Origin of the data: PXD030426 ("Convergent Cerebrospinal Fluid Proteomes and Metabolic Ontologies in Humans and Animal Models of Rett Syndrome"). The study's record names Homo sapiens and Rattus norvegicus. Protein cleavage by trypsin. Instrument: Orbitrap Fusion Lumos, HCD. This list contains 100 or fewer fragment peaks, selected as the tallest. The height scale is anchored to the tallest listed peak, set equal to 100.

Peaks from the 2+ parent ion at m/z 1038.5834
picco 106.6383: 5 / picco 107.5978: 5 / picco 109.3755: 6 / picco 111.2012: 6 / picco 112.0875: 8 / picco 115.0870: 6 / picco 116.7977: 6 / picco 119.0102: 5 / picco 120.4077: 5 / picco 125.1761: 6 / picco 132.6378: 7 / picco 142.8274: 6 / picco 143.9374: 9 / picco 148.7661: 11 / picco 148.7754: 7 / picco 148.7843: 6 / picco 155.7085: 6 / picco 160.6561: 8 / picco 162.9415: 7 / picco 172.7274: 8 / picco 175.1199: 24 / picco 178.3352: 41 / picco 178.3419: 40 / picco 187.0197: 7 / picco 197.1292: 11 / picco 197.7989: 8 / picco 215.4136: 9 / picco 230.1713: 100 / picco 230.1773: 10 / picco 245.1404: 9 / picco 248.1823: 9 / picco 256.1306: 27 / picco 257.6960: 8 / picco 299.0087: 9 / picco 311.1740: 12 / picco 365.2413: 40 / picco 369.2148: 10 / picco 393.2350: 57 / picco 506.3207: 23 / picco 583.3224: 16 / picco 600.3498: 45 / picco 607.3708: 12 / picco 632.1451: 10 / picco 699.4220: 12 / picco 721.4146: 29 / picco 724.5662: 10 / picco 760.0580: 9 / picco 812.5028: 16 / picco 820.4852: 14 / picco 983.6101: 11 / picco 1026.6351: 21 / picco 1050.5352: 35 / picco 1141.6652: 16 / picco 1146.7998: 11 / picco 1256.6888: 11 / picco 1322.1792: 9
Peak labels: 112.0875 = imm(R-NH3), 175.1199 = y1, 197.1292 = internal VP, 230.1713 = whole tag, 256.1306 = internal PGT, 365.2413 = a1, 369.2148 = internal PGTL, 393.2350 = b1, 506.3207 = b2, 583.3224 = y6-NH3, 600.3498 = y6, 607.3708 = b3, 699.4220 = y7, 721.4146 = b4, 812.5028 = y8, 820.4852 = b5, 1026.6351 = y10, 1050.5352 = b7, 1141.6652 = y11, 1256.6888 = y12
Proposed peptide: (tmt)-YLTNVDDITLVPGTLGR
Estimated probability: 0.99
Runners-up: none found
Modified residues: a TMT 6/10/11-plex tag on the N-terminus | Chemical formula: C90[13C]4H155N22[15N]O29 | Calculated monoisotopic mass: 2075.1466 Da | Error: +2.7 ppm | Matched intensity: 60% | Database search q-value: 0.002 | Measured neutral mass: 2075.152 Da | Specificity: one end was not made by the enzyme